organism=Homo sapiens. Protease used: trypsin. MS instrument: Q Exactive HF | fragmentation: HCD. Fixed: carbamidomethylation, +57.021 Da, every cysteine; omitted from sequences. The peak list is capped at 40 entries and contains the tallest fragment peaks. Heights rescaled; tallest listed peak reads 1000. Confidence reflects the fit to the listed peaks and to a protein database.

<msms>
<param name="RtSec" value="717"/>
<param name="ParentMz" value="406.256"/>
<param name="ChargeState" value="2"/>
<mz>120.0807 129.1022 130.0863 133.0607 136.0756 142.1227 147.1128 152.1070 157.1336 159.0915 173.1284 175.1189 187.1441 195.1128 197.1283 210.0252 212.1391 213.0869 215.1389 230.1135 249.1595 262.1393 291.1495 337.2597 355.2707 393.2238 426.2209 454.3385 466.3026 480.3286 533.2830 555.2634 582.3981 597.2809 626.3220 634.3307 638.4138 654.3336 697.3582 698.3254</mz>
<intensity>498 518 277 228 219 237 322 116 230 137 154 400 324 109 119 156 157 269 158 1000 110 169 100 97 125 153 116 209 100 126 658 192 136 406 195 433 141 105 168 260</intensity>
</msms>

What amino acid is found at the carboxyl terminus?
Asparagine, written N.

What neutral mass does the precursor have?
810.497 Da, obtained as 2 × (m/z − 1.00728).

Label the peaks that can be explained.
133.0607 -> y1 +N | 230.1135 -> y2 +P | 355.2707 -> b3 +KLI | 454.3385 -> b4 +V | 582.3981 -> b5 +Q | 213.0869 -> y2-NH3 | 337.2597 -> b3-H2O

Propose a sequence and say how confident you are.
1) KLIVQPN [highly likely]

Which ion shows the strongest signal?
Peak m/z 230.1135 -> y2: the last 2 residues (PN), charge 1+.

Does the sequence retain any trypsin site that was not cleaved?
No cut occurred after K1, so the count is 1.

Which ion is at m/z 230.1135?
The m/z 230.1135 peak is y2, meaning the last 2 residues (PN), charge 1+.

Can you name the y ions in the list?
y1 and y2.